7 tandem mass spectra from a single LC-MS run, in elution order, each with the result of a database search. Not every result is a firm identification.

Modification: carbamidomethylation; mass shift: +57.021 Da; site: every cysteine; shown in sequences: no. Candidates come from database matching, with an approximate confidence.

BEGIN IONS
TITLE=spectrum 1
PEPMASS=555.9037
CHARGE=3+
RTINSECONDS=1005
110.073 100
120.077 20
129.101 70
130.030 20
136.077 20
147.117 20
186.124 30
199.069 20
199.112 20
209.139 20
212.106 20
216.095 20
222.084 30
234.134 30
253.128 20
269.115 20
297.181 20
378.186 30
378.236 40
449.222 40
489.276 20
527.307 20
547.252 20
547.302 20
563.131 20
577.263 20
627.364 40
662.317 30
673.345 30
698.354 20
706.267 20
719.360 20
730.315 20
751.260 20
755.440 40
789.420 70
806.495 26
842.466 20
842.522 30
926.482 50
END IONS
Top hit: M(ox)DCSETHVQLACAK 0.90
Mods: oxidation on M1
Molecular formula: C65H108N20O25S3
Calculated monoisotopic mass: 1664.6957 Da
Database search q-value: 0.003
Residues whose order the peaks leave open: M1-T6, V8-L10, C12-K14
Annotation: 110.073 imm H; 129.101 y1-H2O; 199.069 b2-CH4SO; 378.186 y3; 449.222 y4; 673.345 y6-NH3; 789.420 y7; 926.482 y8

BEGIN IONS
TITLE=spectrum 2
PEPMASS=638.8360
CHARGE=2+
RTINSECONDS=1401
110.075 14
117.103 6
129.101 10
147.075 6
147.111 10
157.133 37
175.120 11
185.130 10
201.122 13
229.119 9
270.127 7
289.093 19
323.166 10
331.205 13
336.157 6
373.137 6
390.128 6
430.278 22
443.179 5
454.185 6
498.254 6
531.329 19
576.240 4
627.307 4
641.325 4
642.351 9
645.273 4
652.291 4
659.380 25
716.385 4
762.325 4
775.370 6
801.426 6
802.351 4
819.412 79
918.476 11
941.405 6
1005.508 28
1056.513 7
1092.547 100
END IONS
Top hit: AISSVCQTVGVR 0.99
Mods: only the fixed ones
Molecular formula: C52H93N17O18S
Calculated monoisotopic mass: 1275.6605 Da
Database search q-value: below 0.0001
Residues whose order the peaks leave open: A1-I2, G10-V11
Annotation: 157.133 a2; 175.120 y1; 185.130 b2; 201.122 int. IS; 331.205 y3; 430.278 y4; 531.329 y5; 642.351 y6-NH3; 659.380 y6; 819.412 y7; 918.476 y8; 1005.508 y9; 1092.547 y10

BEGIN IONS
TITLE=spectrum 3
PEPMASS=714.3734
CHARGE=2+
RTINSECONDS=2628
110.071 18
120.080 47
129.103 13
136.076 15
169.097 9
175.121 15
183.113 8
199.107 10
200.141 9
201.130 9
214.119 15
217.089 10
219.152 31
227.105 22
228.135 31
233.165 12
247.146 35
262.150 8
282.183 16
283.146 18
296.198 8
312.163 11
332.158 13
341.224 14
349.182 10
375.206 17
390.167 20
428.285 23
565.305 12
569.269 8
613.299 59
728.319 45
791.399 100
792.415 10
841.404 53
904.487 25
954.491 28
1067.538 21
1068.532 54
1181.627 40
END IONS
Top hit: VFINLLDTYSSR 0.90
Mods: none
Molecular formula: C65H102N16O20
Calculated monoisotopic mass: 1426.7456 Da
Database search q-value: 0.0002
Residues whose order the peaks leave open: V1-F2, T8-Y9
Annotation: 120.080 imm F; 136.076 imm Y; 175.121 y1; 200.141 int. IN-CO; 219.152 a2; 228.135 int. IN; 247.146 b2; 262.150 y2; 332.158 y3-NH3; 349.182 y3; 375.206 int. FIN; 613.299 y5; 728.319 y6; 841.404 y7; 954.491 y8; 1068.532 y9; 1181.627 y10

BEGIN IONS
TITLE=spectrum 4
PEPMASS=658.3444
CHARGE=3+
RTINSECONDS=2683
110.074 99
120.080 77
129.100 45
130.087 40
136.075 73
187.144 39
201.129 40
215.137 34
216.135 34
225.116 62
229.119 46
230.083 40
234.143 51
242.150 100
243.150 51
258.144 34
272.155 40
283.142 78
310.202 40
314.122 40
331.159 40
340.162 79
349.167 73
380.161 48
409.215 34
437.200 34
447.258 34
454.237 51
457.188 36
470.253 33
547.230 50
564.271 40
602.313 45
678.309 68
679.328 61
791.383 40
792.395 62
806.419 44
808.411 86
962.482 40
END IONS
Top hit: LQVELDNVTGLLNQSDSK 0.90
Mods: none
Molecular formula: C83H141N23O32
Calculated monoisotopic mass: 1972.0113 Da
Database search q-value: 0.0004
Residues whose order the peaks leave open: L1-Q2, V3-E4, L5-L11, Q14-S15, S17-K18
Annotation: 130.087 y1-NH3; 216.135 y2-H2O; 234.143 y2; 242.150 b2; 258.144 int. VTG; 331.159 y3-H2O; 349.167 y3; 470.253 b4; 547.230 y5-NH3; 564.271 y5; 678.309 y6; 791.383 y7

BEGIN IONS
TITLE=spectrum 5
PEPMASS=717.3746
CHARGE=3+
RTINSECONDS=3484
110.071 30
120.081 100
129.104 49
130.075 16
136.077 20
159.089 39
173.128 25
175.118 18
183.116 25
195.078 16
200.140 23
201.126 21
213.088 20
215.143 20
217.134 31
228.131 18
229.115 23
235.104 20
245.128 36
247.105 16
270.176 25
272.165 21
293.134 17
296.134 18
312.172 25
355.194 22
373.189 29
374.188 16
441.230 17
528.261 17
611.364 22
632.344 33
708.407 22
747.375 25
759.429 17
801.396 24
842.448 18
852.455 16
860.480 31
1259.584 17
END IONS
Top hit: RPGIYTATWPFLDWIASR 0.60
Annotation: 120.081 imm F; 136.077 imm Y; 159.089 imm W; 175.118 y1; 245.128 y2-NH3; 374.188 y6++; 632.344 y5; 747.375 y6; 759.429 b7; 842.448 b8-H2O

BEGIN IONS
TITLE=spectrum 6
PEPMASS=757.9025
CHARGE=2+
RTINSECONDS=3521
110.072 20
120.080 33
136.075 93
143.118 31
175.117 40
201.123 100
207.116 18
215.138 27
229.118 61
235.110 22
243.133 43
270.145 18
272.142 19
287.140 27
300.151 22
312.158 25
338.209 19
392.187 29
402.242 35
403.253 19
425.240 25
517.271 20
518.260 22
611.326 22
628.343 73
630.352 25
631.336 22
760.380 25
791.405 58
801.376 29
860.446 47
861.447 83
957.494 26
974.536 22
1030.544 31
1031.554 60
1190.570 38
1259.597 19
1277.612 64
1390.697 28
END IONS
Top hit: QLLEGITELDLDR 0.99
Mods: none
Molecular formula: C65H111N17O24
Calculated monoisotopic mass: 1513.7988 Da
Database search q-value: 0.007
Residues whose order the peaks leave open: Q1-E4, G5-I6, D10-D12
Annotation: 175.117 y1; 338.209 b3-NH3; 518.260 y4; 631.336 y5; 760.380 y6; 861.447 y7; 957.494 y8-NH3; 1031.554 y9

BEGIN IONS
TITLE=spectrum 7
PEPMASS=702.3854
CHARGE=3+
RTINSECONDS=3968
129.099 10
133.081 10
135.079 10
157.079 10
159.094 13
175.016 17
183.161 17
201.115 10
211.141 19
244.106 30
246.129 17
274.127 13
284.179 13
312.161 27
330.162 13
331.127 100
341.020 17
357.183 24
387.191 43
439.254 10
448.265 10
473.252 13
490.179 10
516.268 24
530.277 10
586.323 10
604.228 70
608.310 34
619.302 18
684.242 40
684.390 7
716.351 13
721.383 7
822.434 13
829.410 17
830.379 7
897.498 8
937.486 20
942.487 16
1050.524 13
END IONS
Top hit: WGIFDPLLIIDTICLSTK 0.90
Mods: only the fixed ones
Molecular formula: C99H157N21O27S
Calculated monoisotopic mass: 2104.1279 Da
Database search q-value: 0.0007
Residues whose order the peaks leave open: W1-G2, F4-P6, I10-D11, L15-K18
Annotation: 159.094 imm W; 244.106 b2; 357.183 b3; 448.265 y4; 608.310 y5; 716.351 b6; 721.383 y6; 822.434 y7; 829.410 b7; 942.487 b8; 1050.524 y9

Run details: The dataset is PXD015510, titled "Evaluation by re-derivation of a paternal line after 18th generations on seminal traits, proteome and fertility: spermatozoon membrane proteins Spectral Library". The biological material was derived from Oryctolagus cuniculus cuniculus. Conditions of this sample: strain: paternal line R; material: spermatozoa. The peptides result from digestion with trypsin. The mass spectrometer was TripleTOF 5600.